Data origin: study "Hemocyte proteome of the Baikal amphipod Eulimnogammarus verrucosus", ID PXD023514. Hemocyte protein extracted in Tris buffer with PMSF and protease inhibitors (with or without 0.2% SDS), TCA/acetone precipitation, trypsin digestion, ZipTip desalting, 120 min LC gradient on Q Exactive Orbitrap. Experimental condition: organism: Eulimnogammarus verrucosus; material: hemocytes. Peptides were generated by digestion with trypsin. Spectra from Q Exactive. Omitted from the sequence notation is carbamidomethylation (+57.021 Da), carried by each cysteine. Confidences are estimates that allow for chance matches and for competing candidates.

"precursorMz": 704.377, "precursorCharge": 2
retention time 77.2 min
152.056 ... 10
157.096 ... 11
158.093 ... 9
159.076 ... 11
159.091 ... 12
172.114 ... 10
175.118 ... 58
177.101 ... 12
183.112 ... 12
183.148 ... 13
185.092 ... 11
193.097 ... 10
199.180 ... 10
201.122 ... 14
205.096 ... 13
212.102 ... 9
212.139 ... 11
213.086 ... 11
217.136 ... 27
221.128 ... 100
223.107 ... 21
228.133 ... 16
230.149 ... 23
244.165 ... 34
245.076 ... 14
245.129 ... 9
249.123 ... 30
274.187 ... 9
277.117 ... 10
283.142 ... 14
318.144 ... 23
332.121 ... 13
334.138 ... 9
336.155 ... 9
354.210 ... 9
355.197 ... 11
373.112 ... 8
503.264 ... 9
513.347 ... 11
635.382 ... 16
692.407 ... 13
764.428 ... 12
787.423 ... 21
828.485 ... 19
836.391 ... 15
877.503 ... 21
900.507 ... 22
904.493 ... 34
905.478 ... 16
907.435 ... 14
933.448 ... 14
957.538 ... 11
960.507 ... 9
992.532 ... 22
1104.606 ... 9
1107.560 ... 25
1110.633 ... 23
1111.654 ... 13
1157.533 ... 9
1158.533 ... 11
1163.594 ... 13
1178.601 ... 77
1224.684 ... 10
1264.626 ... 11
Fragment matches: 1178.601 y10+ | 175.118 y1+ | 1107.560 y9+ | 230.149 b2+ | 992.532 y8+ | 877.503 y7+ | 635.382 y5+ | 764.428 y6+ | 212.139 b2-H2O+ | 158.093 y1-NH3+
Best hit: TKADDLETVLFR
Confidence: 99%
PTMs: none | Chemical formula: C62H102N16O21 | Theoretical neutral mass: 1406.7405 Da | Share of listed intensity explained: 25% | Bond coverage: 7 of 11 | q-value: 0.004 | Precursor neutral mass: 1406.739 Da | Residues the ladder does not order: T1-K2, T8-F11